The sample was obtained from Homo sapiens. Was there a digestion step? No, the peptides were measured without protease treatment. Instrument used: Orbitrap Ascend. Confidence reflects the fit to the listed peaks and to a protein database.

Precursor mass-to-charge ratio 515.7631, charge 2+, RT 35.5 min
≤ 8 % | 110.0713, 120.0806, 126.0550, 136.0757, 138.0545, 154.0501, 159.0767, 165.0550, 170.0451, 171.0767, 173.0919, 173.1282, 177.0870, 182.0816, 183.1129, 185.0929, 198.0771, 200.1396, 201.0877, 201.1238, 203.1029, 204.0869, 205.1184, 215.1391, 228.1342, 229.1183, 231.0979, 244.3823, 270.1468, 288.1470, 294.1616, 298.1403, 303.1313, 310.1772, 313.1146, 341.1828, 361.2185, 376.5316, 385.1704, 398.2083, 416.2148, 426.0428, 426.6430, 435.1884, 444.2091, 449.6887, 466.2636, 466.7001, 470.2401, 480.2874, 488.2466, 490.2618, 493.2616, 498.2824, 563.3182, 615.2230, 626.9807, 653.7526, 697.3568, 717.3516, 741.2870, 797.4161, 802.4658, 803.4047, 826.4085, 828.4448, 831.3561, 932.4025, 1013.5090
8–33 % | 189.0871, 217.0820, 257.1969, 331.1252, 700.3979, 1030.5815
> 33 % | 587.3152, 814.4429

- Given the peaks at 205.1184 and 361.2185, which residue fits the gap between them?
  The distance between the peaks is 156.1001, which fits the residue mass of arginine (R), 156.1011.

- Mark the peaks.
  y2 205.1184, y3 361.2185, y4 490.2618, y5 587.3152, y5++ 294.1616, y6 700.3979, y7 814.4429, b2 217.0820, b3 331.1252, b4 444.2091, b7 826.4085, y7-NH3 797.4161, b3-H2O 313.1146, a2 189.0871, a3 303.1313, a4 416.2148, int NL-CO 200.1396, int NL 228.1342

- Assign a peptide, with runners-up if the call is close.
  SENLPERSV, probability 99%

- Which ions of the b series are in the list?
  b2, b3, b4 and b7.

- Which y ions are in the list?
  y2, y3, y4, y5, y6 and y7.

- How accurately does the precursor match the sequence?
  The calculated m/z is 515.7618, so the error is +2.5 ppm.

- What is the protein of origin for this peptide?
  Large neutral amino acids transporter small subunit 3 (SLC43A1, O75387), residues 285 to 293.